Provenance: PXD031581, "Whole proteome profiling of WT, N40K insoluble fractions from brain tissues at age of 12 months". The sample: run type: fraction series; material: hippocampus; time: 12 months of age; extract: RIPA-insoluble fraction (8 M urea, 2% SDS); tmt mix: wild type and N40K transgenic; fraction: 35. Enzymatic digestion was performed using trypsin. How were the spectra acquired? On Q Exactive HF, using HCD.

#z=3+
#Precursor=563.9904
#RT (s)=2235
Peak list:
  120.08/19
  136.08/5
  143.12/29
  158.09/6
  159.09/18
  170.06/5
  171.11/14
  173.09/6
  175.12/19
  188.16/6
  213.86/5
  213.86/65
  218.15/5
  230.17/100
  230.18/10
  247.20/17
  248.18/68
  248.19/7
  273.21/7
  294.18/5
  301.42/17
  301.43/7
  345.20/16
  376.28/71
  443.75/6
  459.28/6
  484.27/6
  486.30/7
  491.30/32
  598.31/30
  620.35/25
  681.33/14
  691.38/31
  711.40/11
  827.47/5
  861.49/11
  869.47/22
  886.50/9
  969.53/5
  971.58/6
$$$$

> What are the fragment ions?
376.28 -> y1, 491.30 -> y2, 620.35 -> y3, 691.38 -> y4, 861.49 -> y6, 345.20 -> b1, 886.50 -> b6, 443.75 -> b6^2, 484.27 -> b2-NH3, 598.31 -> b3-NH3, 711.40 -> b4-NH3, 869.47 -> b6-NH3, 230.17 -> whole tag

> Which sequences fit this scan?
  (+229.16)-DRNLTGLAEDK(+229.16) | confident, 99%

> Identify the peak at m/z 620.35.
m/z 620.35, ion y3, the last 3 residues (EDK), charge 1+.

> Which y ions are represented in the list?
y1, y2, y3, y4 and y6.